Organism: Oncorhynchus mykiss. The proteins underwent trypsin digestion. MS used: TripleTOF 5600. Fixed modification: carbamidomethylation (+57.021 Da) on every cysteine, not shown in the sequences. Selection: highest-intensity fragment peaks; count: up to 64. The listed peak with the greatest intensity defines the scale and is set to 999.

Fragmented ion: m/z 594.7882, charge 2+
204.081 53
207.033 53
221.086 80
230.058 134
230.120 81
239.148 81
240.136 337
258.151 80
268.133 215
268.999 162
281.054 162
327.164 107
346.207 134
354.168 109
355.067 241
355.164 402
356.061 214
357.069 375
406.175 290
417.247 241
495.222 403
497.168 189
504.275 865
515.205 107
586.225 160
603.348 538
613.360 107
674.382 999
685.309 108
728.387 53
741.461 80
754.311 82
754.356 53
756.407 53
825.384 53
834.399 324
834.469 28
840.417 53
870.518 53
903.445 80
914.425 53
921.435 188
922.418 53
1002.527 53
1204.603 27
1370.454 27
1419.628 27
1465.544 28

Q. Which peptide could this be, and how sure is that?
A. (-17.03)-QGVSCAVSAAQK
Match confidence: 0.99
Next best: nothing close

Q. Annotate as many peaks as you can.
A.
240.136	a3
268.133	b3
327.164	a4
346.207	y3
355.164	b4
417.247	y4
504.275	y5
586.225	b6
603.348	y6
674.382	y7
685.309	b7
754.311	b8-H2O
834.399	y8
903.445	y9-H2O
921.435	y9